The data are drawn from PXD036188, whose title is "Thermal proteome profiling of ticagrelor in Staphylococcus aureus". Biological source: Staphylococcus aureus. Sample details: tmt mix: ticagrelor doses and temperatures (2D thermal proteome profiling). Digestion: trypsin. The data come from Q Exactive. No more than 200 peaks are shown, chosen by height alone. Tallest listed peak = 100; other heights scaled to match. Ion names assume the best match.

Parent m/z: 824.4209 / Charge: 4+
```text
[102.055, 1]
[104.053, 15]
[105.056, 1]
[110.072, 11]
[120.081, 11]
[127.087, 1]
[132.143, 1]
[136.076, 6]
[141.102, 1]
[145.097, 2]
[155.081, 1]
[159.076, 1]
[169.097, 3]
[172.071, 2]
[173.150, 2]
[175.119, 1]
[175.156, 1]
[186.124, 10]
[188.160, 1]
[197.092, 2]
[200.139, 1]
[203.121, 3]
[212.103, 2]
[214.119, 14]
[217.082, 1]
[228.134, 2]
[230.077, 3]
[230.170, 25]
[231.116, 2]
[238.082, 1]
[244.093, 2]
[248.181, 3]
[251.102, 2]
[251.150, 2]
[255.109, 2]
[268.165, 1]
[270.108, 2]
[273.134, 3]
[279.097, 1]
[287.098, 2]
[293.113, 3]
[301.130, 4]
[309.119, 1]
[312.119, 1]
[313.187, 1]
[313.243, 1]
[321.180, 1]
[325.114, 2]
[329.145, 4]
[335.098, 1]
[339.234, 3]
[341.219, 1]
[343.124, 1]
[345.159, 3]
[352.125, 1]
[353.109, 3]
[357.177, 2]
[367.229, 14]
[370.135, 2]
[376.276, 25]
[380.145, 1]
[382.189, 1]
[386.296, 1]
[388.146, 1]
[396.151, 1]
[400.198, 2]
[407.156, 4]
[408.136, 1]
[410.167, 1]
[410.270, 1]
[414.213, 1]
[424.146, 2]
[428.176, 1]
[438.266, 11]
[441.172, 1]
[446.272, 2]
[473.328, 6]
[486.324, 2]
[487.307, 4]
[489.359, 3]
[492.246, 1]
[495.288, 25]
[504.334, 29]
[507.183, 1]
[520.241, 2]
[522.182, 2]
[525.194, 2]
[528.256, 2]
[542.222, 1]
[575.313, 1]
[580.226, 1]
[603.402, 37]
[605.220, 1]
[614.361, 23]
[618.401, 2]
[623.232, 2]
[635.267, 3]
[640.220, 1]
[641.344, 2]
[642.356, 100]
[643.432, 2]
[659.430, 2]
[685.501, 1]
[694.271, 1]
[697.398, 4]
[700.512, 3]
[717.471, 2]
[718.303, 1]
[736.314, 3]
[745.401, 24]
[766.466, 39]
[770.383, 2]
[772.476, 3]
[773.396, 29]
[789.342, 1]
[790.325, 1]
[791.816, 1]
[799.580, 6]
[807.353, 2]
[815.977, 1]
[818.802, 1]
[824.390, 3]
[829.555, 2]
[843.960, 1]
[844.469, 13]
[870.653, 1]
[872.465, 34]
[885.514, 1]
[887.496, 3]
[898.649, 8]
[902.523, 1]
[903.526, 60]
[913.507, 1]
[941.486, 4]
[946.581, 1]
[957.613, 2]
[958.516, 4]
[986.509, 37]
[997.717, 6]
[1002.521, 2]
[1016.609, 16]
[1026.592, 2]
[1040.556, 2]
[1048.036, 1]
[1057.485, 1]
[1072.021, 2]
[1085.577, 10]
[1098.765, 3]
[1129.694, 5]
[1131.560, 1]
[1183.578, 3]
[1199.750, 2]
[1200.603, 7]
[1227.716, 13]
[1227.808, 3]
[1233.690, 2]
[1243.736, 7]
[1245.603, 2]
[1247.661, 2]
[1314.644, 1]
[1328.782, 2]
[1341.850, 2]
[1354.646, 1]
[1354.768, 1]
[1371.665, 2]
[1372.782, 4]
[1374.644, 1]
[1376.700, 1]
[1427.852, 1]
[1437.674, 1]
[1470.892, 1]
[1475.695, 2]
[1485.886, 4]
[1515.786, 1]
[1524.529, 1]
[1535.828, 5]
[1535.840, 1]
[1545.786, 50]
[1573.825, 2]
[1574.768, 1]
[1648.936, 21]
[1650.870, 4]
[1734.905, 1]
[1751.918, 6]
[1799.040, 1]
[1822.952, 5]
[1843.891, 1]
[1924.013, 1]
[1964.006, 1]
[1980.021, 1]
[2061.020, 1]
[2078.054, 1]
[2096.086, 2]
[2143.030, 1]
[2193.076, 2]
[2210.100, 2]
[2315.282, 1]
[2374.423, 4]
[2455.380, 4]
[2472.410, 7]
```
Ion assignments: 102.055 [imm(E)], 104.053 [imm(M)], 105.056 [imm(M) M+1], 110.072 [imm(H)], 120.081 [imm(F)], 136.076 [imm(Y)], 159.076 [int(GT)], 172.071 [int(NG)], 186.124 [int(VN-CO)], 200.139 [int(NL-CO)], 203.121 [int(MV-CO)], 214.119 [int(VN)], 217.082 [int(TD)], 228.134 [int(NL)], 230.077 [int(DN)], 230.170 [cleaved tag], 231.116 [int(MV)], 244.093 [int(EN)], 251.102 [int(DY-CO)], 251.150 [int(IH)], 273.134 [int(HY-CO)], 279.097 [int(DY)], 287.098 [int(DNG)], 293.113 [int(YE)], 301.130 [int(HY)], 313.187 [int(VNV)], 329.145 [int(NVD)], 339.234 [a1], 341.219 [int(NLI)], 345.159 [int(MVN)], 357.177 [int(ENL)], 367.229 [b1], 376.276 [y1], 380.145 [int(TDY)], 388.146 [int(DNGT)], 400.198 [int(HYV)], 407.156 [int(YEN)], 410.270 [a2], 414.213 [int(IHY)], 438.266 [b2], 486.324 [y2-H2O], 487.307 [y2-NH3], 495.288 [b3], 504.334 [y2], 520.241 [int(YENL)], 522.182 [int(DYEN)], 528.256 [int(HYVQ)], 603.402 [y3], 614.361 [a4], 642.356 [b4], 745.401 [a5], 766.466 [y4], 773.396 [b5], 844.469 [a6], 872.465 [b6], 903.526 [y5], 958.516 [a7], 986.509 [b7], 1016.609 [y6], 1048.036 [y16++], 1085.577 [b8], 1129.694 [y7], 1183.578 [b9-NH3], 1200.603 [b9], 1243.736 [y8], 1314.644 [b10], 1354.646 [b11-NH3], 1354.768 [y9-H2O], 1371.665 [b11], 1372.782 [y9], 1535.828 [y10], 1650.870 [y11], 1751.918 [y12], 1822.952 [y13], 1924.013 [y14], 1964.006 [y15-NH3], 2078.054 [y16-NH3], 2193.076 [y17-NH3], 2210.100 [y17]
Match: (tmt)-HAGFMVNVDNGTATDYENLIHYVQK(tmt) 0.99
Elemental formula: C141[13C]8H226N36[15N]2O44S | Matched intensity: 71% | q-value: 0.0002 | From protein: UDP-N-acetylenolpyruvoylglucosamine reductase (murB, P61431) | Location: 259-283 | Organism: Staphylococcus aureus | Neutral mass: 3293.654 Da